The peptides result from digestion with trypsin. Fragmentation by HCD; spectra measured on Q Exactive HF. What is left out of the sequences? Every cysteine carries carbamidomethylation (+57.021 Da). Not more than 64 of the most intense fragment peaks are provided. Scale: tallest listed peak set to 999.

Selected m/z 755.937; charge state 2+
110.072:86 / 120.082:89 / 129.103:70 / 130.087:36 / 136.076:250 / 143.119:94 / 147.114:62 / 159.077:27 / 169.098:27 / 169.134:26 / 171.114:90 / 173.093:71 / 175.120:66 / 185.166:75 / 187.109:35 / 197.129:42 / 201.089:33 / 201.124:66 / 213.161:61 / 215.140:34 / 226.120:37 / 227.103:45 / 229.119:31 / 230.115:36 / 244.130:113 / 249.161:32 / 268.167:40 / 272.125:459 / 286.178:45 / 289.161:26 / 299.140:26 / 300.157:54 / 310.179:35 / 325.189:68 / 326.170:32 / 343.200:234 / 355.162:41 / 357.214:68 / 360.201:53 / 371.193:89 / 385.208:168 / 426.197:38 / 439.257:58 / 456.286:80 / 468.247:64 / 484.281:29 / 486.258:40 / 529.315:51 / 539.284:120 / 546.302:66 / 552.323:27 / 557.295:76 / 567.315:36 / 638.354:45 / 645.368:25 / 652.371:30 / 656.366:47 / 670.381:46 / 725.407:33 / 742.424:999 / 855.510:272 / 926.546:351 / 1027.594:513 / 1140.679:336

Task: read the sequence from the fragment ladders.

Precursor record: m/z 755.937 | charge 2+ | neutral mass 1509.859 Da.

y ladder (C-terminus first), start = water + proton (19.018):
y1 175.120: +156.102 = R
y(n) 289.161: +114.041 = possibly N, or G + G
y(n) 360.201: +71.040 = A
y(n) 546.302: +186.101 = possibly S + V
y(n) 645.368: +99.066 = V
y(n) 742.424: +97.056 = P
y(n) 855.510: +113.086 = L/I
y(n) 926.546: +71.036 = A
y(n) 1027.594: +101.048 = T
y(n) 1140.679: +113.085 = L/I
Step from the last y ion to MH+: 370.19 = an open gap

b series from the N-terminal end, starting value H+ (1.007):
b(n) 272.125: +271.118 = possibly D + R
b(n) 371.193: +99.068 = V
b(n) 484.281: +113.088 = L/I
b(n) 656.366: +172.085 = possibly A + T

From these steps alone: (271.118 Da)VLTALPV(186.101 Da)A(114.041 Da)R. L stands for leucine or isoleucine, which have the same mass.

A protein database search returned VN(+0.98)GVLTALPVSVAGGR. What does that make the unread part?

- VN(+0.98)G: calculated 271.117, observed 271.118
- SV: calculated 186.100, observed 186.101
- GG: calculated 114.043, observed 114.041
Whole peptide: calculated 1509.851 Da, measured 1509.859.

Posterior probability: 0.98
Annotated peaks:
y1: 175.120
y3: 289.161
y4: 360.201
y6: 546.302
y7: 645.368
y8: 742.424
y9: 855.510
y10: 926.546
y11: 1027.594
y12: 1140.679
b3: 272.125
b4: 371.193
b5: 484.281
b7: 656.366
b6-H2O: 567.315
b7-H2O: 638.354
a2: 187.109
a3: 244.130
a4: 343.200
a5: 456.286
int(VA-CO): 143.119
int(PV-CO): 169.134
int(VA): 171.114
int(TA): 173.093
int(VL-CO): 185.166
int(PV): 197.129
int(VL): 213.161
int(LT): 215.140
int(LTA-H2O): 268.167
int(LTA): 286.178
int(VSVA): 357.214
int(N(+0.98)GVL): 385.208